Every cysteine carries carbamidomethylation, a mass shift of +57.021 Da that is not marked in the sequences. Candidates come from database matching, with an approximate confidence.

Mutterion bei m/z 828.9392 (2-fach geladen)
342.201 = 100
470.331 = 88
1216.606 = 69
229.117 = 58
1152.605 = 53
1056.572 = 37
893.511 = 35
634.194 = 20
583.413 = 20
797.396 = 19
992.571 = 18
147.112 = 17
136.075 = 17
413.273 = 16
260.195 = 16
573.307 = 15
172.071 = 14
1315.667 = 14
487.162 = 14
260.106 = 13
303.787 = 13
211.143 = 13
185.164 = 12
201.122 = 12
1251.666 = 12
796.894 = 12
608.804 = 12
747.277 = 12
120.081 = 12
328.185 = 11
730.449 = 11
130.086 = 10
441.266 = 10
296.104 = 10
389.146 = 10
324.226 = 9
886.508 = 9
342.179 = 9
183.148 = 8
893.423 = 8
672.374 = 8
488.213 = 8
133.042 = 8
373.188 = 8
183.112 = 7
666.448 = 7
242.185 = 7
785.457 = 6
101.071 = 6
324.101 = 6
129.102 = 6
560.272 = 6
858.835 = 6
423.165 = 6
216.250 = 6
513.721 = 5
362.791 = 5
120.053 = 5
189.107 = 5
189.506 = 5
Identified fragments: 147.112 (y1); 260.195 (y2); 470.331 (y4); 583.413 (y5); 730.449 (y6); 893.511 (y7); 1056.572 (y8); 1216.606 (y9); 608.804 (y9 2+); 1315.667 (y10); 229.117 (b2); 342.201 (b3); 441.266 (b4); 129.102 (y1-H2O); 130.086 (y1-NH3); 242.185 (y2-H2O); 666.448 (y6-CH4SO); 992.571 (y8-CH4SO); 1152.605 (y9-CH4SO); 1251.666 (y10-CH4SO); 201.122 (a2); 413.273 (a4); 183.148 (internal LP-CO); 211.143 (internal LP); 260.106 (internal VC); 296.104 (internal CY-CO); 324.101 (internal CY); 324.226 (internal LPI); 328.185 (internal DLV); 373.188 (internal LVC); 423.165 (internal VCY); 487.162 (internal CYY); 488.213 (internal DLVC); 634.194 (internal CYYM[+15.9949]); 133.042 (imm. C(cam)); 136.075 (imm. Y)
Best hit: LDLVCYYM[+15.9949]LPIIK - 99%
PTMs: oxidation on M8; Molecular formula: C78H125N15O20S2; Calculated monoisotopic mass: 1655.8667 Da; Neutral mass: 1655.864 Da; Specificity: one end was not made by the enzyme

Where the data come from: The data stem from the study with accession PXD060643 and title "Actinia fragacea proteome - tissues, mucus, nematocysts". The sample comes from Actinia fragacea. Recorded for this sample: extract: SDT buffer protein extract, trypsin digest. enzyme=trypsin. Tandem mass spectra were obtained on Q Exactive HF by means of HCD fragmentation.